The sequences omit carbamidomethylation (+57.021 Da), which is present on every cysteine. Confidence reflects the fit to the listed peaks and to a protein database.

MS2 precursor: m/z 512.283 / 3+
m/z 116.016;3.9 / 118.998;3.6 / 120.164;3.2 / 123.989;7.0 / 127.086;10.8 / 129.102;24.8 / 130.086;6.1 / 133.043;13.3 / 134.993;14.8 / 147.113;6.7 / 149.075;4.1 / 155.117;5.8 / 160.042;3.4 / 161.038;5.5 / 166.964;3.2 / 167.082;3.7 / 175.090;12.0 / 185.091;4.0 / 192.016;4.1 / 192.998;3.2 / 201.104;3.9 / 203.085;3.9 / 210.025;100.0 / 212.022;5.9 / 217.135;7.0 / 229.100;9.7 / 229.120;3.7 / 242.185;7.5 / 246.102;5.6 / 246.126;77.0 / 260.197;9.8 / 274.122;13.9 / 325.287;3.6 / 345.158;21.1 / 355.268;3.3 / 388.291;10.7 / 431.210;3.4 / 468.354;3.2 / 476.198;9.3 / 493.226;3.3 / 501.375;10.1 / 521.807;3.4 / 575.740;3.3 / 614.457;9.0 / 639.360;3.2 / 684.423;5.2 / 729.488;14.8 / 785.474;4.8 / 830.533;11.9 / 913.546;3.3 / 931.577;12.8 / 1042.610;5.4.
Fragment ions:
ion	m/z
a2	246.13
y1-H2O	129.10
b3	345.16
y6	729.49
b2	274.12
a1	133.04
y8	931.58
int AM-CO	175.09
y7	830.53
y3	388.29
y4	501.38
y2	260.20
b4	476.20
y5	614.46
y2-H2O	242.19
y1	147.11
y1-NH3	130.09
y9-NH3	1042.61
int AM	203.09
int DL	229.12
int TTDL	431.21
y9-NH3 2+	521.81
int LLK	355.27
int LLKL	468.35
Rank 1: CIAMQTTDLLKLK
Reliability: firm, 99%
Mods: only the fixed ones
Molecular formula: C66H119N17O20S2
Calculated mass: 1533.8259 Da
Share of listed intensity explained: 55%
Backbone bonds with an ion: 11 of 12
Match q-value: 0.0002
Neutral mass: 1533.827 Da
Residues whose order the peaks leave open: C1-I2

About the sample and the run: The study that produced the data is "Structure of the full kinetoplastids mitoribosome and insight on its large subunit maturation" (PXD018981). Organisms in this study: Leishmania tarentolae and Trypanosoma cruzi cruzi. Digestion enzyme: trypsin. Measurements were performed with Q Exactive as the instrument.